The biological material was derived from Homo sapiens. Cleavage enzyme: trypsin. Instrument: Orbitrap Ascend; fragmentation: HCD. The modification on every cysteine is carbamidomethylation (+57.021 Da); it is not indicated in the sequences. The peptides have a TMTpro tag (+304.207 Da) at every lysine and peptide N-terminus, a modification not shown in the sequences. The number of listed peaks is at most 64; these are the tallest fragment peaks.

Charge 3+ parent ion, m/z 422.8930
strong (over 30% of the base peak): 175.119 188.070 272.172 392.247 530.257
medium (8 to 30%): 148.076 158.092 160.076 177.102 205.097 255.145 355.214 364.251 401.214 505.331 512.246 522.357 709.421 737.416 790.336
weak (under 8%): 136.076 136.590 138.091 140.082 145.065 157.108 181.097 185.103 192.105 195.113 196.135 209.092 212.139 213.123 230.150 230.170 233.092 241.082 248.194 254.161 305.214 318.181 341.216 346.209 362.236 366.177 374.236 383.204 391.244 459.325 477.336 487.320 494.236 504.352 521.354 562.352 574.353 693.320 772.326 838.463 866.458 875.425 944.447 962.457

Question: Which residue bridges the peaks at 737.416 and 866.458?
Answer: The peaks are 129.042 apart, matching glutamate (E) with residue mass 129.043.

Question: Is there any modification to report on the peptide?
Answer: Yes. To report: dehydration on S3.

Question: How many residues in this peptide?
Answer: A total of 8 residues.

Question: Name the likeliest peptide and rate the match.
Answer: SLS(-18.01)YEEPR
Confidence in the match: 90%

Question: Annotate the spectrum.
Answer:
m/z 136.076: imm(Y)
m/z 136.590: y2++
m/z 157.108: y1-H2O
m/z 158.092: y1-NH3
m/z 175.119: y1
m/z 192.105: y3-H2O++
m/z 205.097: int(S(-18.01)Y-CO)
m/z 233.092: int(S(-18.01)Y)
m/z 254.161: y2-H2O
m/z 255.145: y2-NH3
m/z 272.172: y2
m/z 305.214: intact tag
m/z 364.251: a1
m/z 383.204: y3-H2O
m/z 392.247: b1
m/z 401.214: y3
m/z 477.336: a2
m/z 487.320: b2-H2O
m/z 505.331: b2
m/z 512.246: y4-H2O
m/z 530.257: y4
m/z 574.353: b3
m/z 693.320: y5
m/z 709.421: a4
m/z 737.416: b4
m/z 838.463: a5
m/z 866.458: b5
m/z 875.425: y7

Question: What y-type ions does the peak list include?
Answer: y1, y2, y3, y4, y5 and y7.